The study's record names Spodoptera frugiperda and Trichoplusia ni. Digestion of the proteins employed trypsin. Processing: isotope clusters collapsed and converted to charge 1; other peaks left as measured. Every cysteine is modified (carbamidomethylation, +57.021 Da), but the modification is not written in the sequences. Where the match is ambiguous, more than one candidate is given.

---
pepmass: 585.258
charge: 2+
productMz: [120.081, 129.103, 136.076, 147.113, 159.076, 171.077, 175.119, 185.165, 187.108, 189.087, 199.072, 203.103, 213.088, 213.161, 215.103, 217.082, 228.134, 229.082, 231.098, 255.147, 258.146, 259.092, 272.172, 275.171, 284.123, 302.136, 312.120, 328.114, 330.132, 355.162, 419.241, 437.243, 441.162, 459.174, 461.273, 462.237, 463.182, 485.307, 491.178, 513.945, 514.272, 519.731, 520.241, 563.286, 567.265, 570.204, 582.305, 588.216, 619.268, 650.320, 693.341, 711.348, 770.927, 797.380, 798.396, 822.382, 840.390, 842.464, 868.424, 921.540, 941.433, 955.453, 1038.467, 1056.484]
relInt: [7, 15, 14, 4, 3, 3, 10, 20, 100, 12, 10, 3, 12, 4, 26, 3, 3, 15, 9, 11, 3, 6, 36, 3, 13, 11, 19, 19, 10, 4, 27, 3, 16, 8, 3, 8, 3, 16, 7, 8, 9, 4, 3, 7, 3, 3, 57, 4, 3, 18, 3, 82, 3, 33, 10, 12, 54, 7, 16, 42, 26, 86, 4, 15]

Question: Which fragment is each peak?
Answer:
175.12  y1+
272.17  y2+
419.24  y3+
582.31  y4+
711.35  y5+
840.39  y6+
941.43  y7+
229.08  b2+
330.13  b3+
459.17  b4+
588.22  b5+
255.15  y2-NH3+
693.34  y5-H2O+
822.38  y6-H2O+
519.73  y8-H2O++
312.12  b3-H2O+
441.16  b4-H2O+
570.20  b5-H2O+
302.14  a3+
189.09  internal-DT-CO
199.07  internal-DT-H2O
203.10  internal-TE-CO
213.09  internal-TE-H2O
217.08  internal-DT
231.10  internal-TE
259.09  internal-EE
120.08  immonium F
136.08  immonium Y

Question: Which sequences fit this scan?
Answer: (ac)-ADTEEYFPR (99%)

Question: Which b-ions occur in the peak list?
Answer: b2, b3, b4 and b5.

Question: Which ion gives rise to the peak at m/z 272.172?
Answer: That's y2+ at m/z 272.172, in other words the last 2 residues (PR), charge 1+.

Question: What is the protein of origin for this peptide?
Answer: rRNA biogenesis protein RRP5 (LOC113504910, A0A7E5WR43, Trichoplusia ni), residues 2 to 10.

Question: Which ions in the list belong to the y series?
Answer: y1, y2, y3, y4, y5, y6 and y7.